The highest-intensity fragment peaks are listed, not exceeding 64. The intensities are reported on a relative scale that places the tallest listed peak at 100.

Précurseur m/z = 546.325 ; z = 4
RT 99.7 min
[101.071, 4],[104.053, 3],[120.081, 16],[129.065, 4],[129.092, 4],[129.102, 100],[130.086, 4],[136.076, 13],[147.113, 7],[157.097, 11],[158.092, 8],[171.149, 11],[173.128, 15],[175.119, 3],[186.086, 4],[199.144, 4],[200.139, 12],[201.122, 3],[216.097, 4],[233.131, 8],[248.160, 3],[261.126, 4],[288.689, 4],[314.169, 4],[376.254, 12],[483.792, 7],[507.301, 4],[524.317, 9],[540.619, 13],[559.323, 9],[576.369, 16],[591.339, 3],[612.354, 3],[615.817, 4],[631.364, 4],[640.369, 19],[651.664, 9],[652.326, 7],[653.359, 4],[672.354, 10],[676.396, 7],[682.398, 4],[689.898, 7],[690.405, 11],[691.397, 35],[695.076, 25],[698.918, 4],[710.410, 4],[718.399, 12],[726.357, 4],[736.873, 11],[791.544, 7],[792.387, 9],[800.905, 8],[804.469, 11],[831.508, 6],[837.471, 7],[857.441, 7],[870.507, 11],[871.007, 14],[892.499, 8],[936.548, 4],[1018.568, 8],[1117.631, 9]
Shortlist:
1. VGSAKPGLQKVVDVLDSIKTK: near certain
Modifications: none
Chemical formula: C97H172N26O30
Monoisotopic mass: 2181.2733 Da
Source protein: Carbonic anhydrase 2 (CA2, P00918)
Species: Homo sapiens
Precursor neutral mass: 2181.271 Da
Order taken from the database: S3-K5, P6-L8, Q9-K10, S17-I18
Ions assigned: imm(Q) 101.071; a2 129.102; y1-NH3 130.086; y1 147.113; b2 157.097; int(VV-CO) 171.149; int(SI-CO) 173.128; int(VV) 199.144; int(AK) 200.139; int(SI) 201.122; int(GSA) 216.097; y2 248.160; y5++ 288.689; int(VVD) 314.169; y3 376.254; b10++ 483.792; y19++++ 507.301; b11-H2O++ 524.317; y10++ 559.323; y5 576.369; b13-H2O++ 631.364; b13++ 640.369; b14++ 689.898; b14++ 13C 690.405; y6 691.397; y20+++ 695.076; b8 710.410; y7 804.469; y16++ 870.507; y16++ 13C 871.007; y9 1018.568; y10 1117.631

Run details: The sample analysed here came from Homo sapiens. Recorded for this sample: material: UPS1 protein standard spike-in; dose: 600 fmol UPS1; method: Q Exactive shotgun LC-MS/MS. Enzymatic digestion was performed using trypsin. Fragmentation method: HCD.